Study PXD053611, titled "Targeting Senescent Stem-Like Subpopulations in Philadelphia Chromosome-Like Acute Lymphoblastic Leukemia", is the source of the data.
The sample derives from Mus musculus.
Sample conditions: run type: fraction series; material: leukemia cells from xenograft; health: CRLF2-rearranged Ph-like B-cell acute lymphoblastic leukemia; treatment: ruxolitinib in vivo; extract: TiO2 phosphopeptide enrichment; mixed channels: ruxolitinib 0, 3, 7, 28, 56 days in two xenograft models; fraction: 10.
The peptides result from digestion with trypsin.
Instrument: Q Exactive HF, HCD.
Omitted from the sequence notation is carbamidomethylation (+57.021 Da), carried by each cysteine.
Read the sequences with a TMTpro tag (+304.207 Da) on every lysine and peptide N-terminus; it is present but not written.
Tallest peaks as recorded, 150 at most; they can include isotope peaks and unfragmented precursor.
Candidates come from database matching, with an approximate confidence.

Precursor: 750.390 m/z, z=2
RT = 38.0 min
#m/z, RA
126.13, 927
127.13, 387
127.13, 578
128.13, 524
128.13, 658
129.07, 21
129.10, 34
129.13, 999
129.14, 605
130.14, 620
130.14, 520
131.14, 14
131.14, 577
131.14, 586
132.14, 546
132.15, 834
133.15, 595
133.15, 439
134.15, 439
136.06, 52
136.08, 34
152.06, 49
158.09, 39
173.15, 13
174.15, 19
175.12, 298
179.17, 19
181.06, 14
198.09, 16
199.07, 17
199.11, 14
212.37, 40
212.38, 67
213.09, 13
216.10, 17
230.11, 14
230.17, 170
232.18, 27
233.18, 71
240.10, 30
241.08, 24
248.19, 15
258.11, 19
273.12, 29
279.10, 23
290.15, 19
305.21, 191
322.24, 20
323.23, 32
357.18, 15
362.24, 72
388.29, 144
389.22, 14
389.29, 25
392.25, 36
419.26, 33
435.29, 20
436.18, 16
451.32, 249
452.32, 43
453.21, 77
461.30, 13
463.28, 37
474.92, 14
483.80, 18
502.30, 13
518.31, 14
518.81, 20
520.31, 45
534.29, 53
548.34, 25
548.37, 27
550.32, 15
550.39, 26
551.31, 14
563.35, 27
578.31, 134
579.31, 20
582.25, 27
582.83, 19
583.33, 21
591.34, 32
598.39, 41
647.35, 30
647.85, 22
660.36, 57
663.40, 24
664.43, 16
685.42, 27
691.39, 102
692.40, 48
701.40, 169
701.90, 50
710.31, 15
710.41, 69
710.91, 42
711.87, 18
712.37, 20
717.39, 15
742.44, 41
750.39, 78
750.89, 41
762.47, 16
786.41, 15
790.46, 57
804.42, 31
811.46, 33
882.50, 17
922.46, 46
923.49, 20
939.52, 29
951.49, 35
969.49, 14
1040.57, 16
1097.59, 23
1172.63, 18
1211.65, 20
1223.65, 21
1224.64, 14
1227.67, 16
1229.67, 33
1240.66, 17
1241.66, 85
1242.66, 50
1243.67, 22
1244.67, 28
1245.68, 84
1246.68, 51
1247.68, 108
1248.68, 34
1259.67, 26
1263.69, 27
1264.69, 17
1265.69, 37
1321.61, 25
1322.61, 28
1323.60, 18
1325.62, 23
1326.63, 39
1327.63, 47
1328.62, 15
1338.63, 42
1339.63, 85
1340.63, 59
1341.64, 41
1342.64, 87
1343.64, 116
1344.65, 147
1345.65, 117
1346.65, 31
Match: SGEIVQEYDR
Probability: 0.99
Lower-ranked matches: nothing close
PTMs: only the fixed ones; Calculated mass: 1498.7588 Da; Explained intensity: 72%; Bonds covered: 8 of 9; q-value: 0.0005; Species: Mus musculus; Precursor neutral mass: 1498.765 Da
Fragment annotation: reporter ion at 129.13 | reporter ion at 126.13 | reporter ion at 132.15 | reporter ion at 128.13 | reporter ion at 130.14 | reporter ion at 129.14 | reporter ion at 133.15 | reporter ion at 131.14 | reporter ion at 127.13 | reporter ion at 131.14 | reporter ion at 132.14 | reporter ion at 128.13 | reporter ion at 130.14 | reporter ion at 133.15 | reporter ion at 134.15 | reporter ion at 127.13 | y1 at 175.12 | cleaved tag at 305.21 | b3 at 578.31 | b4 at 691.39 | precursor 2+ at 750.39 | y3 at 453.21 | b5 at 790.46 | b4 isotope at 692.40 | y7 at 922.46 | precursor 2+ isotope at 750.89 | y1-NH3 at 158.09 | b1 at 392.25 | imm Y at 136.08 | y2-NH3 at 273.12 | y4 at 582.25 | a4 at 663.40 | b3 isotope at 579.31 | y2 at 290.15 | a5 at 762.47 | y3-NH3 at 436.18 | y5 at 710.31 | VQE internal at 357.18 | a3 at 550.32 | reporter ion at 131.14